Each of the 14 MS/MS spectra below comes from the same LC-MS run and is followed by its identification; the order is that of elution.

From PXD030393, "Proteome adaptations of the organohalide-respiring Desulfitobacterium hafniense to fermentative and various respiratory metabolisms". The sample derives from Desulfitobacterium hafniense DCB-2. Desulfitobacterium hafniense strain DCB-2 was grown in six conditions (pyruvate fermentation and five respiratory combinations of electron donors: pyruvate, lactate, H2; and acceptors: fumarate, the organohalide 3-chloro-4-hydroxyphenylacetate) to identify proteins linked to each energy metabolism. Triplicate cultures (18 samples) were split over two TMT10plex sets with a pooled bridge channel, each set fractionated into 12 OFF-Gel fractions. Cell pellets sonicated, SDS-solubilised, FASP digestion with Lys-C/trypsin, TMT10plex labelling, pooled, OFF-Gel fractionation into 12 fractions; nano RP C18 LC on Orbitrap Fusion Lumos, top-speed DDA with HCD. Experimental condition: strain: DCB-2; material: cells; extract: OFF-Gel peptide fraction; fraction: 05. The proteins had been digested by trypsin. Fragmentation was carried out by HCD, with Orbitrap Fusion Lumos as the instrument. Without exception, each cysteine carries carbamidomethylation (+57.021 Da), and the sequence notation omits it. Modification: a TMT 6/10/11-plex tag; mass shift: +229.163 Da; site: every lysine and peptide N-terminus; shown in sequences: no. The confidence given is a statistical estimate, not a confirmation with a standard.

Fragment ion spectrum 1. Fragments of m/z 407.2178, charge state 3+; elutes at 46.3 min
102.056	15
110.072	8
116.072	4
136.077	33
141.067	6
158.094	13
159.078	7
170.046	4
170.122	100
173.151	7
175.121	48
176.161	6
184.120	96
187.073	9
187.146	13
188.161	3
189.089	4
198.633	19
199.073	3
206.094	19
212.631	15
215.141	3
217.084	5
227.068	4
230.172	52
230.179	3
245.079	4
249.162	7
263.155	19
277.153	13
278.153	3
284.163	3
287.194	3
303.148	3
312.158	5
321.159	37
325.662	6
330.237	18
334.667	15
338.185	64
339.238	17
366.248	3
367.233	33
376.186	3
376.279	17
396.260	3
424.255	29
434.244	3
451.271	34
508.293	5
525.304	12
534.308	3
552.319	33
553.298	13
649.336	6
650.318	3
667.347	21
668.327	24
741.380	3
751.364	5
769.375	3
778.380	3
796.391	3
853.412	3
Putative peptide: HGEDTIYR 99%
Mods: only the fixed ones
Calculated monoisotopic mass: 1218.6196 Da
Protein match: Transcriptional regulator, MarR family (Dhaf_1292, B8G230)
Organism: Desulfitobacterium hafniense
Fragment assignments:
  175.121 y1 +R
  338.185 y2 +Y
  451.271 y3 +I
  552.319 y4 +T
  667.347 y5 +D
  796.391 y6 +E
  853.412 y7 +G
  367.233 b1 +H
  184.120 b1^2
  424.255 b2 +G
  212.631 b2^2
  553.298 b3 +E
  277.153 b3^2
  668.327 b4 +D
  334.667 b4^2
  769.375 b5 +T
  158.094 y1-17
  321.159 y2-17
  434.244 y3-17
  534.308 y4-18
  649.336 y5-18
  778.380 y6-18
  650.318 b4-18
  325.662 b4-18^2
  751.364 b5-18
  376.186 b5-18^2
  339.238 a1
  396.260 a2
  525.304 a3
  741.380 a5
  159.078 internal GE-28
  187.073 internal GE
  187.146 internal TI-28
  189.089 internal DT-28
  199.073 internal DT-18
  215.141 internal TI
  217.084 internal DT
  227.068 internal ED-18
  245.079 internal ED
  102.056 Imm-E
  110.072 Imm-H
  136.077 Imm-Y
  230.172 tag ion

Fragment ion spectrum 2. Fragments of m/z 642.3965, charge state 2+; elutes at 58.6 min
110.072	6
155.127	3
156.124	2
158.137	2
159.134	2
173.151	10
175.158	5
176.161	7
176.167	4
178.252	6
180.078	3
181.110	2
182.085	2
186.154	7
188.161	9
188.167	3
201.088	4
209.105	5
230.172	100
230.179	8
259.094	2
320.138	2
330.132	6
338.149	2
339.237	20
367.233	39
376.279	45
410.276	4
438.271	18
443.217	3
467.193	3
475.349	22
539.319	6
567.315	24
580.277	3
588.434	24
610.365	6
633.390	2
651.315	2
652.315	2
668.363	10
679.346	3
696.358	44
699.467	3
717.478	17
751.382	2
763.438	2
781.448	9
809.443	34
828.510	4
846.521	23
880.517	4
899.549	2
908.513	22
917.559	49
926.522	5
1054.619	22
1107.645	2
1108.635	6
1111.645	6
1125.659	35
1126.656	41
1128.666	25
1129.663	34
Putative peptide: HAEELVK 99%
Mods: only the fixed ones
Calculated monoisotopic mass: 1282.7651 Da
Protein match: Radical SAM domain protein (Dhaf_4341, B8FUS6)
Organism: Desulfitobacterium hafniense
Fragment assignments:
  376.279 y1 +K
  475.349 y2 +V
  588.434 y3 +L
  717.478 y4 +E
  846.521 y5 +E
  917.559 y6 +A
  367.233 b1 +H
  438.271 b2 +A
  567.315 b3 +E
  696.358 b4 +E
  809.443 b5 +L
  908.513 b6 +V
  699.467 y4-18
  828.510 y5-18
  899.549 y6-18
  339.237 a1
  410.276 a2
  539.319 a3
  668.363 a4
  781.448 a5
  880.517 a6
  633.390 precursor-18^2
  201.088 internal AE
  259.094 internal EE
  330.132 internal AEE
  443.217 internal AEEL
  110.072 Imm-H
  230.172 tag ion

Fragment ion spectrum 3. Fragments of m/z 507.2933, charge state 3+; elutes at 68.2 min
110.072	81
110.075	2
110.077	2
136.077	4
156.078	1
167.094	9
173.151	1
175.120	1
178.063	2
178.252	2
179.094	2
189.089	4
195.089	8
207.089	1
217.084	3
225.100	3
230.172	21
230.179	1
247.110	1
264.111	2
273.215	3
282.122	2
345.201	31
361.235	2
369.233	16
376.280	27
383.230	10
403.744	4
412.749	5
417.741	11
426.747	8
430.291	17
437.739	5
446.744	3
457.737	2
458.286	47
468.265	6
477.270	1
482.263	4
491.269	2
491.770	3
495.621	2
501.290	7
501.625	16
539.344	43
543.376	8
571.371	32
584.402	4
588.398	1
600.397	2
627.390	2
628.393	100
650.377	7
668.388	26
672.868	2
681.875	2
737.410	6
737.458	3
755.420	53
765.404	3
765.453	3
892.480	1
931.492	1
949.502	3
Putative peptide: DLIGHSEYK 99%
Mods: only the fixed ones
Calculated monoisotopic mass: 1518.8448 Da
Fragment assignments:
  376.280 y1 +K
  539.344 y2 +Y
  668.388 y3 +E
  755.420 y4 +S
  892.480 y5 +H
  446.744 y5^2
  949.502 y6 +G
  345.201 b1 +D
  458.286 b2 +L
  571.371 b3 +I
  628.393 b4 +G
  765.453 b5 +H
  383.230 b5^2
  426.747 b6^2 +S
  491.269 b7^2 +E
  650.377 y3-18
  737.410 y4-18
  437.739 y5-18^2
  931.492 y6-18
  417.741 b6-18^2
  482.263 b7-18^2
  430.291 a2
  543.376 a3
  600.397 a4
  737.458 a5
  501.290 precursor-18^3
  167.094 internal GH-28
  189.089 internal SE-28
  195.089 internal GH
  207.089 internal HS-18
  217.084 internal SE
  225.100 internal HS
  264.111 internal GHS-18
  282.122 internal GHS
  110.072 Imm-H
  136.077 Imm-Y
  230.172 tag ion
  491.770 b7^2 iso1

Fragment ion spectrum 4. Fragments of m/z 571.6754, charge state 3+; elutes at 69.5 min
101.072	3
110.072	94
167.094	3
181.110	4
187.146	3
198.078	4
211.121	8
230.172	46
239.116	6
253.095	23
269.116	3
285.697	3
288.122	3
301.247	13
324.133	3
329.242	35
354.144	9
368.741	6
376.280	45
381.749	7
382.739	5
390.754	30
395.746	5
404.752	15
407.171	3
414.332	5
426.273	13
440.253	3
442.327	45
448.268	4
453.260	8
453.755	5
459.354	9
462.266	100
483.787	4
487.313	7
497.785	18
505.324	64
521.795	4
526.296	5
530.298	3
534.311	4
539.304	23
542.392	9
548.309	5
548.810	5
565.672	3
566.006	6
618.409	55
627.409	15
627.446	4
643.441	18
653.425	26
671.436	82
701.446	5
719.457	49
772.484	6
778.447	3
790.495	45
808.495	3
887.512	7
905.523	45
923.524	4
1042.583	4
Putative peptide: VIQTHDATLEK 99%
Mods: only the fixed ones
Calculated monoisotopic mass: 1711.9874 Da
Protein match: Flagellar basal body protein (Dhaf_4121, B8FTN8)
Organism: Desulfitobacterium hafniense
Fragment assignments:
  376.280 y1 +K
  505.324 y2 +E
  618.409 y3 +L
  719.457 y4 +T
  790.495 y5 +A
  905.523 y6 +D
  453.260 y6^2
  1042.583 y7 +H
  521.795 y7^2
  329.242 b1 +V
  442.327 b2 +I
  671.436 b4 +QT
  808.495 b5 +H
  404.752 b5^2
  923.524 b6 +D
  462.266 b6^2
  497.785 b7^2 +A
  548.309 b8^2 +T
  487.313 y2-18
  701.446 y4-18
  772.484 y5-18
  887.512 y6-18
  653.425 b4-18
  453.755 b6-17^2
  539.304 b8-18^2
  301.247 a1
  414.332 a2
  542.392 a3
  643.441 a4
  565.672 precursor-18^3
  211.121 internal TH-28
  239.116 internal TH
  253.095 internal HD
  288.122 internal DAT
  324.133 internal HDA
  354.144 internal THD
  101.072 Imm-Q
  110.072 Imm-H
  230.172 tag ion
  548.810 b8^2 iso1

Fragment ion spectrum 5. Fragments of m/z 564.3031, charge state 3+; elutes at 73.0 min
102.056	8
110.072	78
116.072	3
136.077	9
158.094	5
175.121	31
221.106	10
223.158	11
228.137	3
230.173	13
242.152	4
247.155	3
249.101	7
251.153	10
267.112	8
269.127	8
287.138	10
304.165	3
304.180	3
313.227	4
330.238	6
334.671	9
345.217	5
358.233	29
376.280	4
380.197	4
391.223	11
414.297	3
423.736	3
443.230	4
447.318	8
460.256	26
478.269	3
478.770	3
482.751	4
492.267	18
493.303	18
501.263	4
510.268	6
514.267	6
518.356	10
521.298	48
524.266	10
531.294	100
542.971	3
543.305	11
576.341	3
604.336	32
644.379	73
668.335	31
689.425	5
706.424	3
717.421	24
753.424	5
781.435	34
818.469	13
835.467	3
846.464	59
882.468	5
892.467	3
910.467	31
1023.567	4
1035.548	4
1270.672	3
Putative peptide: QYM[Oxidation]LEHLAGVER 99%
Mods: oxidation on M3
Calculated monoisotopic mass: 1689.8711 Da
Protein match: GntR domain protein (Dhaf_3405, B8FPJ1)
Organism: Desulfitobacterium hafniense
Fragment assignments:
  175.121 y1 +R
  304.165 y2 +E
  460.256 y4 +GV
  531.294 y5 +A
  644.379 y6 +L
  781.435 y7 +H
  391.223 y7^2
  1023.567 y9 +LE
  358.233 b1 +Q
  521.298 b2 +Y
  668.335 b3 +M[Oxidation]
  910.467 b5 +LE
  524.266 b6^2 +H
  158.094 y1-17
  287.138 y2-17
  443.230 y4-17
  514.267 y5-17
  892.467 y8-18
  604.336 b3-64
  717.421 b4-64
  846.464 b5-64
  330.238 a1
  493.303 a2
  882.468 a5
  542.971 precursor-64^3
  223.158 internal HL-28
  228.137 internal AGV
  242.152 internal LAG
  249.101 internal EH-18
  251.153 internal HL
  267.112 internal EH
  380.197 internal LEH
  102.056 Imm-E
  110.072 Imm-H
  136.077 Imm-Y
  230.173 tag ion

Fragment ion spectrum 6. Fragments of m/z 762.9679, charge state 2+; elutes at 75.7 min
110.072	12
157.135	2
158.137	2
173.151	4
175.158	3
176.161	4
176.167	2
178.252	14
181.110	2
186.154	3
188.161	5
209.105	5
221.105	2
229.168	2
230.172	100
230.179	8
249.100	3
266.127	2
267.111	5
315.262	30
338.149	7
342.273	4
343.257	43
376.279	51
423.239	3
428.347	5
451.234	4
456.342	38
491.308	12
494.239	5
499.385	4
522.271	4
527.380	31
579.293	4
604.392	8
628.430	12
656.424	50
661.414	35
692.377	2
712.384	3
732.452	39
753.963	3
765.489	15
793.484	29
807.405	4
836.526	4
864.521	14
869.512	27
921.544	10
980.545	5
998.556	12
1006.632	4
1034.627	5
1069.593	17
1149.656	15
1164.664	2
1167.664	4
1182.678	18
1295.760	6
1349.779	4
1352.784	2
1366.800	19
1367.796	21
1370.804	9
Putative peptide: ILAEHAGLDK 99%
Mods: only the fixed ones
Calculated monoisotopic mass: 1523.9077 Da
Protein match: 3-isopropylmalate dehydratase large subunit (leuC, Q24XT4)
Organism: Desulfitobacterium hafniense
Fragment assignments:
  376.279 y1 +K
  491.308 y2 +D
  604.392 y3 +L
  661.414 y4 +G
  732.452 y5 +A
  869.512 y6 +H
  998.556 y7 +E
  1069.593 y8 +A
  1182.678 y9 +L
  343.257 b1 +I
  456.342 b2 +L
  527.380 b3 +A
  656.424 b4 +E
  793.484 b5 +H
  864.521 b6 +A
  921.544 b7 +G
  1034.627 b8 +L
  1149.656 b9 +D
  980.545 y7-18
  1164.664 y9-18
  315.262 a1
  428.347 a2
  499.385 a3
  628.430 a4
  765.489 a5
  836.526 a6
  1006.632 a8
  753.963 precursor-18^2
  181.110 internal HA-28
  209.105 internal HA
  249.100 internal EH-18
  266.127 internal HAG
  267.111 internal EH
  338.149 internal AEH
  451.234 internal LAEH
  110.072 Imm-H
  230.172 tag ion

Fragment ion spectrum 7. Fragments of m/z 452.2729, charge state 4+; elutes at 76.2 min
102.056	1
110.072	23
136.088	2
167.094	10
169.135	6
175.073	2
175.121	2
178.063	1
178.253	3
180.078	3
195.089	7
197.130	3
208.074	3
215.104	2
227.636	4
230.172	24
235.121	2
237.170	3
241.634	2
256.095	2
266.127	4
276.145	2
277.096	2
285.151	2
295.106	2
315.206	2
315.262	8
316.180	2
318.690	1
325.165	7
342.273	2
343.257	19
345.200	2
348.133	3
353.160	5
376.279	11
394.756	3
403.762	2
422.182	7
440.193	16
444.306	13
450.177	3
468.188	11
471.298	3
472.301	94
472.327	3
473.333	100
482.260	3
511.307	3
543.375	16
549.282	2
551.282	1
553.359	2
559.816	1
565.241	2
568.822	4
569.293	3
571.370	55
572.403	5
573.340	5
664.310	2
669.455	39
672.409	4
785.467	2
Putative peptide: IEVVDSAGHPVPK 99%
Mods: only the fixed ones
Calculated monoisotopic mass: 1805.0453 Da
Protein match: Acetyl-coenzyme A synthetase (acsA, B8FTY5)
Organism: Desulfitobacterium hafniense
Fragment assignments:
  376.279 y1 +K
  473.333 y2 +P
  237.170 y2^2
  572.403 y3 +V
  669.455 y4 +P
  403.762 y5^2 +H
  511.307 y8^2 +SAG
  568.822 y9^2 +D
  343.257 b1 +I
  472.301 b2 +E
  571.370 b3 +V
  785.467 b5 +VD
  559.816 y9-18^2
  553.359 b3-18
  315.262 a1
  444.306 a2
  543.375 a3
  167.094 internal GH-28
  169.135 internal PV-28
  195.089 internal GH
  197.130 internal PV
  215.104 internal VD
  235.121 internal HP
  266.127 internal AGH
  353.160 internal SAGH
  102.056 Imm-E
  110.072 Imm-H
  230.172 tag ion

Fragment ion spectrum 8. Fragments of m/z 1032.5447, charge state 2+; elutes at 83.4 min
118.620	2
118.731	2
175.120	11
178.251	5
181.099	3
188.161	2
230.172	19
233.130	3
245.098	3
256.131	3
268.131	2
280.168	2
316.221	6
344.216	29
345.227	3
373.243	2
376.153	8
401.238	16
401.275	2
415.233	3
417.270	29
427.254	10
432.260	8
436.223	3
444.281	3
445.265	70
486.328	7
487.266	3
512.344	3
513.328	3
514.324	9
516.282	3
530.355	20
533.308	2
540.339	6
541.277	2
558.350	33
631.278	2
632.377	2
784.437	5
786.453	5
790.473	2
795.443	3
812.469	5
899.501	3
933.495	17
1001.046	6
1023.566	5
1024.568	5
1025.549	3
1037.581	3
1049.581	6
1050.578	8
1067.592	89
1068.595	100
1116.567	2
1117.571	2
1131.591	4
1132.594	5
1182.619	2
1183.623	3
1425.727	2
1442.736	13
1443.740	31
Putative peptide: NTIPYDPASPM[Oxidation]VTSGIR 99%
Mods: oxidation on M11
Calculated monoisotopic mass: 2063.0560 Da
Protein match: Serine hydroxymethyltransferase (glyA, B8FZ69)
Organism: Desulfitobacterium hafniense
Fragment assignments:
  175.120 y1 +R
  345.227 y3 +GI
  432.260 y4 +S
  533.308 y5 +T
  632.377 y6 +V
  1131.591 y11
  344.216 b1 +N
  445.265 b2 +T
  558.350 b3 +I
  933.495 b6 +PYD
  415.233 y4-17
  516.282 y5-17
  812.469 y8-64
  899.501 y9-64
  1067.592 y11-64
  1182.619 y12-64
  1442.736 y14-64
  427.254 b2-18
  540.339 b3-18
  316.221 a1
  417.270 a2
  530.355 a3
  256.131 internal PAS
  376.153 internal PYD
  631.278 internal PYDPAS
  230.172 tag ion
  1068.595 y11-64 iso1
  1132.594 y11 iso1
  1183.623 y12-64 iso1

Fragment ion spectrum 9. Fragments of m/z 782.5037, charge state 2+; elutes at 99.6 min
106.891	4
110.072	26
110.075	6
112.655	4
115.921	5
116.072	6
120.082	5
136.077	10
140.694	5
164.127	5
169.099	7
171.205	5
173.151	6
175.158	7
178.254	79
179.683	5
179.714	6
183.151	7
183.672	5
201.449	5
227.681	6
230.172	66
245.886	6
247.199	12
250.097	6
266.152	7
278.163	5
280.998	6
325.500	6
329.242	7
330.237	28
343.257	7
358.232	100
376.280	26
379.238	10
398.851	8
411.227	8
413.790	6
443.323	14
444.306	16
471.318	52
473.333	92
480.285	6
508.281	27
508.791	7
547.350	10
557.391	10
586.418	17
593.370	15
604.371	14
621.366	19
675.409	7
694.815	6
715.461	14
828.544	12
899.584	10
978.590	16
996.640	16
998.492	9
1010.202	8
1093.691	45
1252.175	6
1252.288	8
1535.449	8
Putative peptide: QLPPALELPK 99%
Mods: only the fixed ones
Calculated monoisotopic mass: 1562.9802 Da
Protein match: NH(3)-dependent NAD(+) synthetase (nadE, B8FWX5)
Organism: Desulfitobacterium hafniense
Fragment assignments:
  376.280 y1 +K
  473.333 y2 +P
  586.418 y3 +L
  715.461 y4 +E
  828.544 y5 +L
  899.584 y6 +A
  996.640 y7 +P
  1093.691 y8 +P
  547.350 y8^2
  358.232 b1 +Q
  471.318 b2 +L
  978.590 b7
  330.237 a1
  443.323 a2
  169.099 internal PA
  266.152 internal PPA
  379.238 internal LPPA
  411.227 internal PALE
  508.281 internal PPALE
  621.366 internal PPALEL
  230.172 tag ion

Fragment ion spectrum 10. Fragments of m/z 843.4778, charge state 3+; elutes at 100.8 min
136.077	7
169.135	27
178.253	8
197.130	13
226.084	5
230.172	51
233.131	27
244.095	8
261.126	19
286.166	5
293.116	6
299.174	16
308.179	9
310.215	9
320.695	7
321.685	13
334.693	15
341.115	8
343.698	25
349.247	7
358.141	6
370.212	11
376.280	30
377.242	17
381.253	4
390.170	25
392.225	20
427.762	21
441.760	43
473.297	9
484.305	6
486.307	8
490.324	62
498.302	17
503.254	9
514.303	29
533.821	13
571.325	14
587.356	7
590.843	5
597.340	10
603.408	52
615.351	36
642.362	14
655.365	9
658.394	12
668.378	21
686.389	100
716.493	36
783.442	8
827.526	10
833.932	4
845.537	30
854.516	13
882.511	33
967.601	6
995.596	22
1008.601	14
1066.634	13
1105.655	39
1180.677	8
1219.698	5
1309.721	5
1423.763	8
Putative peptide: FHTAPVLANENPYELLNK 99%
Mods: only the fixed ones
Calculated monoisotopic mass: 2527.3841 Da
Protein match: DUF3893 domain-containing protein (Dhaf_0647, B8FVS6)
Organism: Desulfitobacterium hafniense
Fragment assignments:
  376.280 y1 +K
  490.324 y2 +N
  603.408 y3 +L
  716.493 y4 +L
  845.537 y5 +E
  1008.601 y6 +Y
  1105.655 y7 +P
  1219.698 y8 +N
  377.242 b1 +F
  514.303 b2 +H
  615.351 b3 +T
  308.179 b3^2
  686.389 b4 +A
  343.698 b4^2
  783.442 b5 +P
  392.225 b5^2
  882.511 b6 +V
  441.760 b6^2
  995.596 b7 +L
  498.302 b7^2
  1066.634 b8 +A
  533.821 b8^2
  1180.677 b9 +N
  590.843 b9^2
  1309.721 b10 +E
  655.365 b10^2
  1423.763 b11 +N
  473.297 y2-17
  827.526 y5-18
  597.340 b3-18
  299.174 b3-18^2
  668.378 b4-18
  334.693 b4-18^2
  833.932 b13-17^2
  349.247 a1
  486.307 a2
  587.356 a3
  658.394 a4
  854.516 a6
  967.601 a7
  169.135 internal PV-28
  197.130 internal PV
  226.084 internal NE-18
  233.131 internal PY-28
  244.095 internal NE
  261.126 internal PY
  293.116 internal YE
  310.215 internal PVL
  358.141 internal NEN
  381.253 internal APVL
  390.170 internal PYE
  503.254 internal PYEL
  136.077 Imm-Y
  230.172 tag ion

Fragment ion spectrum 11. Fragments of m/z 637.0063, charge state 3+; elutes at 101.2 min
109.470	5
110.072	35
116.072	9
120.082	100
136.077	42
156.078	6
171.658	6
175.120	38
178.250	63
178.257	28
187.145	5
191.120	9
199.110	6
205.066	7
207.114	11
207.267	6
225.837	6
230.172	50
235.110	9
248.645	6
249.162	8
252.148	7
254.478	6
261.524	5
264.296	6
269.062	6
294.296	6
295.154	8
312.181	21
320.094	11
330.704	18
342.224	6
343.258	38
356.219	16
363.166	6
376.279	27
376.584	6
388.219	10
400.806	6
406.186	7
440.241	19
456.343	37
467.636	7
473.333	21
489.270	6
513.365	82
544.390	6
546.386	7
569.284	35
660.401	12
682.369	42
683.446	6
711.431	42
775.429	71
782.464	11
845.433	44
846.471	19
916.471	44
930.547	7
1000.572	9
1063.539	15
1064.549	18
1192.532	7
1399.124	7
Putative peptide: LIGM[Oxidation]DAFAYLEQHR 99%
Mods: oxidation on M4
Calculated monoisotopic mass: 1907.9767 Da
Protein match: Methyltransferase (Dhaf_3830, B8FRT6)
Organism: Desulfitobacterium hafniense
Fragment assignments:
  175.120 y1 +R
  312.181 y2 +H
  440.241 y3 +Q
  569.284 y4 +E
  682.369 y5 +L
  845.433 y6 +Y
  916.471 y7 +A
  1063.539 y8 +F
  343.258 b1 +L
  456.343 b2 +I
  513.365 b3 +G
  660.401 b4 +M[Oxidation]
  775.429 b5 +D
  846.471 b6 +A
  295.154 y2-17
  711.431 b5-64
  782.464 b6-64
  1000.572 b8-64
  205.066 internal GM[Oxidation]
  207.114 internal AY-28
  235.110 internal AY
  320.094 internal GM[Oxidation]D
  110.072 Imm-H
  120.082 Imm-F
  136.077 Imm-Y
  230.172 tag ion
  1064.549 y8 iso1

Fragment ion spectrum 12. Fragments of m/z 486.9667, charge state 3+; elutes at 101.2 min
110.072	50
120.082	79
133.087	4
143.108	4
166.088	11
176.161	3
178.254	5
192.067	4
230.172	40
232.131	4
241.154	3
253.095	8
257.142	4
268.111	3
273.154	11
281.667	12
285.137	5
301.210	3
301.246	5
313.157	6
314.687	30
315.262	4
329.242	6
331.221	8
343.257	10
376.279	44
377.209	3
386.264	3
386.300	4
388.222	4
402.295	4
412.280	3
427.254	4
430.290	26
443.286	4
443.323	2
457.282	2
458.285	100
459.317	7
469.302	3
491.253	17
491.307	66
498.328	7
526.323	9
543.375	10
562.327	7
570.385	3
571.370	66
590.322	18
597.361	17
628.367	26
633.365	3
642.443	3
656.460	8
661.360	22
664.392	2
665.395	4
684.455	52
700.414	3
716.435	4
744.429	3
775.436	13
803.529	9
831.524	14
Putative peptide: LDILFHDK 99%
Mods: only the fixed ones
Calculated monoisotopic mass: 1457.8648 Da
Protein match: DNA polymerase beta domain protein region (Dhaf_0347, B8G1P1)
Organism: Desulfitobacterium hafniense
Fragment assignments:
  376.279 y1 +K
  491.307 y2 +D
  628.367 y3 +H
  314.687 y3^2
  775.436 y4 +F
  388.222 y4^2
  343.257 b1 +L
  458.285 b2 +D
  571.370 b3 +I
  684.455 b4 +L
  831.524 b5 +F
  315.262 a1
  430.290 a2
  543.375 a3
  656.460 a4
  803.529 a5
  253.095 internal HD
  257.142 internal FH-28
  285.137 internal FH
  110.072 Imm-H
  120.082 Imm-F
  230.172 tag ion

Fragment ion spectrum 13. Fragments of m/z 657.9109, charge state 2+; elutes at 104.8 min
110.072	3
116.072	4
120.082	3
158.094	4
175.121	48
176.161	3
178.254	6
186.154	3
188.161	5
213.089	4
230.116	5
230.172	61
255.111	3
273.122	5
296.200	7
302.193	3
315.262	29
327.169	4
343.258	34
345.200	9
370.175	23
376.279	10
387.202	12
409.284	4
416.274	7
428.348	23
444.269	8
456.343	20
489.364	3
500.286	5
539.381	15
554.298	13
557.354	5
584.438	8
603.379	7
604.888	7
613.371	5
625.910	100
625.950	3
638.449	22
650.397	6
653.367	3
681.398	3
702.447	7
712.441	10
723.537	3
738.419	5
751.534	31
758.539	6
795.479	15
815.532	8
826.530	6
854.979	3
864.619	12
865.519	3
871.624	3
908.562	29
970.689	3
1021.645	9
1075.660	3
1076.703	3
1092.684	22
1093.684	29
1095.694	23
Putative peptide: IIM[Oxidation]VLIPDR 99%
Mods: oxidation on M3
Calculated monoisotopic mass: 1313.7944 Da
Protein match: CheW protein (Dhaf_4120, B8FTN7)
Organism: Desulfitobacterium hafniense
Fragment assignments:
  175.121 y1 +R
  387.202 y3 +PD
  500.286 y4 +I
  613.371 y5 +L
  712.441 y6 +V
  343.258 b1 +I
  456.343 b2 +I
  603.379 b3 +M[Oxidation]
  702.447 b4 +V
  815.532 b5 +L
  158.094 y1-17
  273.122 y2-17
  370.175 y3-17
  795.479 y7-64
  908.562 y8-64
  539.381 b3-64
  638.449 b4-64
  751.534 b5-64
  864.619 b6-64
  1076.703 b8-64
  315.262 a1
  428.348 a2
  625.910 precursor-64^2
  230.172 tag ion

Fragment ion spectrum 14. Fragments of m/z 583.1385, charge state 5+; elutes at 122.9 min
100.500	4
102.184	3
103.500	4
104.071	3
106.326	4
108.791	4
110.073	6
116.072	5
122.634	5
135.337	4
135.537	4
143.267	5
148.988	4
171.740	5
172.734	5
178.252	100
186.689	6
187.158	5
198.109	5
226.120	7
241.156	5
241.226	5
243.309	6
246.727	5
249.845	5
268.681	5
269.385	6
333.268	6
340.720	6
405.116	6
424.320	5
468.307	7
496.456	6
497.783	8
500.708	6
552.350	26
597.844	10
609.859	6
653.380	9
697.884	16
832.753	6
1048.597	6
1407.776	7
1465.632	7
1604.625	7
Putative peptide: LTTSHPQVTAELVSDPADSKK 90%
Mods: only the fixed ones
Calculated monoisotopic mass: 2910.6271 Da
Protein match: Putative cell wall binding repeat 2-containing protein (Dhaf_4483, B8FWI6)
Organism: Desulfitobacterium hafniense
Fragment assignments:
  468.307 y4^2
  552.350 y6^2 +PA
  609.859 y7^2 +D
  653.380 y8^2 +S
  497.783 b7^2
  597.844 b9^2 +VT
  697.884 b11^2 +AE
  110.073 Imm-H